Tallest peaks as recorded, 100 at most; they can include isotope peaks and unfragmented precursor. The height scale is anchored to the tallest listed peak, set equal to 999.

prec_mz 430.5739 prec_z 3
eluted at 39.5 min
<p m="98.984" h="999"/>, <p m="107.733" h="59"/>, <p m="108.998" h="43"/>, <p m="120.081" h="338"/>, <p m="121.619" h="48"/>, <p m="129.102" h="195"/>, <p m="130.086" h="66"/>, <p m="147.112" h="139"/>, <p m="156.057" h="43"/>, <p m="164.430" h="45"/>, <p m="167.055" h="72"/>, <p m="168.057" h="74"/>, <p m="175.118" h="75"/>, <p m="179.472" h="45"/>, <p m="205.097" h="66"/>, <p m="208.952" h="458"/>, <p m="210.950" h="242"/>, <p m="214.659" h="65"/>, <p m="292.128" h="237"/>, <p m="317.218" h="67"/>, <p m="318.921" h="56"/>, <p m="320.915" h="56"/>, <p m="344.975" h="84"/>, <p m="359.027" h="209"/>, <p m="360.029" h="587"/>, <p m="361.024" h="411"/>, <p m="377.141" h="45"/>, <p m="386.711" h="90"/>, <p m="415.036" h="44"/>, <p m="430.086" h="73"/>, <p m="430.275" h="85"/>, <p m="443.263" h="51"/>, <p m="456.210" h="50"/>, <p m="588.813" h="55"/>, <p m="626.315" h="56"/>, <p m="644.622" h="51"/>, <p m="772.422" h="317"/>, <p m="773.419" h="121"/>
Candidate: ISGFLPKDDGLK (90%)
Modified residues: none
Formula: C59H96N14O18
Theoretical neutral mass: 1288.7027 Da
Share of listed intensity explained: 31%
Bond coverage: 5 of 11
Measured neutral mass: 1288.700 Da
Residues whose order the peaks leave open: S2-F4, P6-D9, G10-L11
Fragment annotation: 120.081 -> Imm-F; 129.102 -> y1-H2O; 130.086 -> y1-NH3; 147.112 -> y1; 292.128 -> int(SGF); 317.218 -> y3; 386.711 -> y7++; 443.263 -> y8++; 456.210 -> int(PKDD); 588.813 -> y11++; 626.315 -> int(PKDDGL); 772.422 -> y7; 773.419 -> y7 isotope

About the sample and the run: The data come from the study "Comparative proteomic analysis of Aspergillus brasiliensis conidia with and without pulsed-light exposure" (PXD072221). The biological source of the sample is Aspergillus brasiliensis CBS 101740. Sample conditions: strain: CBS 101740; material: conidia; treatment: pulsed light; dose: 1.24 J/cm2. The digestion used trypsin. Acquisition was done on Q Exactive HF.